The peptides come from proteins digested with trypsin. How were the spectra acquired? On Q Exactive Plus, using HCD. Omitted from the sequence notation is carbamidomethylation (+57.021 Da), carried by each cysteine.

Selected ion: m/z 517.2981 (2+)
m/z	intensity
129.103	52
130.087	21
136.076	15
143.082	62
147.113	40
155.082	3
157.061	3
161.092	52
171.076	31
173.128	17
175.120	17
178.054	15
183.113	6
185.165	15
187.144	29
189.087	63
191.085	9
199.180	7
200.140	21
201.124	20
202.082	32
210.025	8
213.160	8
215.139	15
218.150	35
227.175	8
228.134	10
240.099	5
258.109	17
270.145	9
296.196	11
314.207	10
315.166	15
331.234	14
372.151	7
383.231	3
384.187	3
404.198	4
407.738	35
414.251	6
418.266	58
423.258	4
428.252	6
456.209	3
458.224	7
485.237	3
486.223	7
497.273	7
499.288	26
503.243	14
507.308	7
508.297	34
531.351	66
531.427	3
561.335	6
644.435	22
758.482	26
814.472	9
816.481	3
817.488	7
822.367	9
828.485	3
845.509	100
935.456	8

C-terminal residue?
K, lysine.

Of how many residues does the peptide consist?
Peptide length = 10 residues.

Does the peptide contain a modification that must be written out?
Nope.

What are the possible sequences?
STSNILSLAK
Probability: 99%

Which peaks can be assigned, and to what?
147.113: y1
218.150: y2
331.234: y3
418.266: y4
531.351: y5
644.435: y6
758.482: y7
845.509: y8
423.258: y8(2+)
189.087: b2
503.243: b5
129.103: y1-18
130.087: y1-17
200.140: y2-18
201.124: y2-17
314.207: y3-17
828.485: y8-17
414.251: y8-18(2+)
171.076: b2-18
258.109: b3-18
372.151: b4-18
485.237: b5-18
486.223: b5-17
161.092: a2
508.297: p-18(2+)
199.180: int. IL-28
202.082: int. SN
227.175: int. IL
228.134: int. NI
315.166: int. SNI
428.252: int. SNIL

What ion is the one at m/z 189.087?
The signal at m/z 189.087 is annotated b2: the first 2 residues (ST), charge 1+.